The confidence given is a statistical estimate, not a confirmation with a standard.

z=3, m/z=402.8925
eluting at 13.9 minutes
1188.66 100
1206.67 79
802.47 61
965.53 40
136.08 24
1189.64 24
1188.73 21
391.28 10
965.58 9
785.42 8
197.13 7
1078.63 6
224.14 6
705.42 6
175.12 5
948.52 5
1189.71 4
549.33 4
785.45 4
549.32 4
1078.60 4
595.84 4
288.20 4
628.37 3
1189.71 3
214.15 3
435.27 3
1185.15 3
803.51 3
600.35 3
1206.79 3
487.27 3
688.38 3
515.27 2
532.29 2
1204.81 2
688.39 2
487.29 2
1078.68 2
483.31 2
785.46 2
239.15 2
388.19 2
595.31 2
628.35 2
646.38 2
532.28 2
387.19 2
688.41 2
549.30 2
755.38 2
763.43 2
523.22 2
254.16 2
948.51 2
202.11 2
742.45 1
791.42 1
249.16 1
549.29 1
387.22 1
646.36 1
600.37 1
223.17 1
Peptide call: QLYPRNFLR
Confidence: secure, 99%
Elemental formula: C56H87N17O13
Theoretical neutral mass: 1205.6669 Da
Mass error: -9.3 ppm
Bonds covered: 8 of 8
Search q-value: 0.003
Species: Homo sapiens
What each peak is:
1188.66 100 [unknown]
1206.67 79 [precursor+]
802.47 61 [y6+]
965.53 40 [y7+]
136.08 24 [immonium Y]
1189.64 24 [unknown]
1188.73 21 [unknown]
391.28 10 [unknown]
965.58 9 [unknown]
785.42 8 [unknown]
197.13 7 [unknown]
1078.63 6 [y8+]
224.14 6 [b2-H2O+]
705.42 6 [y5+]
175.12 5 [y1+]
948.52 5 [unknown]
1189.71 4 [unknown]
549.33 4 [unknown]
785.45 4 [y6-NH3+]
549.32 4 [y4+]
1078.60 4 [unknown]
595.84 4 [unknown]
288.20 4 [y2+]
628.37 3 [unknown]
1189.71 3 [unknown]
214.15 3 [a2+]
435.27 3 [y3+]
1185.15 3 [unknown]
803.51 3 [unknown]
600.35 3 [unknown]
1206.79 3 [unknown]
487.27 3 [unknown]
688.38 3 [unknown]
515.27 2 [unknown]
532.29 2 [y4-NH3+]
1204.81 2 [unknown]
688.39 2 [y5-NH3+]
487.29 2 [unknown]
1078.68 2 [unknown]
483.31 2 [unknown]
785.46 2 [unknown]
239.15 2 [unknown]
388.19 2 [b3-NH3+]
595.31 2 [unknown]
628.35 2 [unknown]
646.38 2 [unknown]
532.28 2 [unknown]
387.19 2 [unknown]
688.41 2 [unknown]
549.30 2 [unknown]
755.38 2 [b6-NH3+]
763.43 2 [unknown]
523.22 2 [unknown]
254.16 2 [unknown]
948.51 2 [y7-NH3+]
202.11 2 [unknown]
742.45 1 [unknown]
791.42 1 [unknown]
249.16 1 [unknown]
549.29 1 [unknown]
387.22 1 [unknown]
646.36 1 [unknown]
600.37 1 [unknown]
223.17 1 [unknown]

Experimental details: Biological source: Homo sapiens. Keep in mind that nobody digested this sample with a protease before measuring it. Spectra from TripleTOF 5600.